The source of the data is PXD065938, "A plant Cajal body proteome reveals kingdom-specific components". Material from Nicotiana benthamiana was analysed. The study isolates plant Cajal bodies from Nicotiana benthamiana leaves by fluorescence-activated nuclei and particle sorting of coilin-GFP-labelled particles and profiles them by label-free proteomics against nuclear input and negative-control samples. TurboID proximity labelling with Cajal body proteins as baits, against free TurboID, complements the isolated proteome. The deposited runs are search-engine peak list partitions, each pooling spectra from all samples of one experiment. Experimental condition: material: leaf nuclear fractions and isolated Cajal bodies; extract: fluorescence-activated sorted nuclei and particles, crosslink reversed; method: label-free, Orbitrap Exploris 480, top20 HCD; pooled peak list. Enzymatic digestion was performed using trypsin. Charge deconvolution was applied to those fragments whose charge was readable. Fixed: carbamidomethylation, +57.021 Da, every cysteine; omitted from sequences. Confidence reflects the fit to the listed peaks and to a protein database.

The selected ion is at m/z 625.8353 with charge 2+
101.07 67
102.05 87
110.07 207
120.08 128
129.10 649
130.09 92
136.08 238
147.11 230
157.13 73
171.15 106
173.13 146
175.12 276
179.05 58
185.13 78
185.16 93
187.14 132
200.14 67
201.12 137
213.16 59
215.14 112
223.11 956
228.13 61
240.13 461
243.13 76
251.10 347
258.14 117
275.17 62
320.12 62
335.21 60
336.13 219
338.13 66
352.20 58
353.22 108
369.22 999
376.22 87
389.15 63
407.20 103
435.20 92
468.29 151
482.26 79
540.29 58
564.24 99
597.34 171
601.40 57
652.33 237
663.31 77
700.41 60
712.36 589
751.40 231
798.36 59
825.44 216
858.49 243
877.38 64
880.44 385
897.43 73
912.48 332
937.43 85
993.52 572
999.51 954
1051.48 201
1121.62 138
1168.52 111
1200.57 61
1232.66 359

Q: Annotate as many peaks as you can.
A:
- 147.11: y1 +K
- 275.17: y2 +Q
- 376.22: y3 +T
- 652.33: y5 +EF
- 751.40: y6 +V
- 880.44: y7 +E
- 993.52: y8 +L
- 1121.62: y9 +K
- 258.14: b2 +EK
- 129.10: y1-H2O
- 130.09: y1-NH3
- 240.13: b2-H2O
- 353.22: b3-H2O
- 482.26: b4-H2O
- 102.05: a1
- 101.07: imm Q
- 120.08: imm F

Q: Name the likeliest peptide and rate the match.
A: EKLEVEFTQK 99%

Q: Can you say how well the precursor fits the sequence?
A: Error in ppm: +0.5 (calculated m/z 625.8350).